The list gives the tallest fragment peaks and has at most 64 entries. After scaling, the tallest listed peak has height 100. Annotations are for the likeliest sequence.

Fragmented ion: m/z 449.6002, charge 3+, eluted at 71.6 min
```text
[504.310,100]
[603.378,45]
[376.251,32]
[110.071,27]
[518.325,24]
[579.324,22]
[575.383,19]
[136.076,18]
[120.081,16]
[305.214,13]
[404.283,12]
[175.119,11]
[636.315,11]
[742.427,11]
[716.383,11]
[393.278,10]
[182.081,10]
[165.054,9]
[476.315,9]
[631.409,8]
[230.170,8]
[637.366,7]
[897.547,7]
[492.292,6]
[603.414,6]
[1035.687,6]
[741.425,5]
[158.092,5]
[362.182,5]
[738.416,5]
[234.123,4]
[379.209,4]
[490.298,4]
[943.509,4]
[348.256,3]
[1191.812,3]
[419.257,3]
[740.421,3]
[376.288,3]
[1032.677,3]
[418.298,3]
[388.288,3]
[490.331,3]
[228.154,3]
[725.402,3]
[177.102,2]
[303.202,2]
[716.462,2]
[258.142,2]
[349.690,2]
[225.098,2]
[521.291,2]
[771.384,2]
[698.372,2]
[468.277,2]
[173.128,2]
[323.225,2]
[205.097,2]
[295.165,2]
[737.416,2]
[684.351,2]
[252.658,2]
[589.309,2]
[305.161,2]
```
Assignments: {"175.119": "y1", "379.209": "y3", "492.292": "y4", "579.324": "y5", "716.383": "y6", "943.509": "y8", "404.283": "b1", "518.325": "b2", "631.409": "b3", "158.092": "y1-NH3", "305.161": "y2-NH3", "362.182": "y3-NH3", "698.372": "y6-H2O", "349.690": "y6-H2O++", "376.288": "a1", "490.331": "a2", "603.414": "a3", "177.102": "int(GF-CO)", "205.097": "int(GF)", "225.098": "int(HS)", "258.142": "int(SIG)", "110.071": "imm(H)", "120.081": "imm(F)", "305.214": "intact tag"}
Interpretation: (+304.21)-VNIHSIGFR, firm, 99%
Modifications: a TMTpro tag on the N-terminus
Molecular formula: C55[13C]7H100N16[15N]2O15
Precursor error: -0.3 ppm
Bonds covered: 7 of 8
Protein match: Galectin-8 (Lgals8, Q9JL15)
Protein positions: 143-151
Precursor neutral mass: 1345.779 Da
Order not shown by the fragments: G7-F8

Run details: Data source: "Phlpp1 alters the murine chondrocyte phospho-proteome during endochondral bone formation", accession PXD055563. Origin (species): Mus musculus. Recorded for this sample: material: chondrocytes; extract: total protein (unenriched); fraction: 02. Proteins were proteolysed with trypsin. The instrument in this experiment was Orbitrap Fusion Lumos.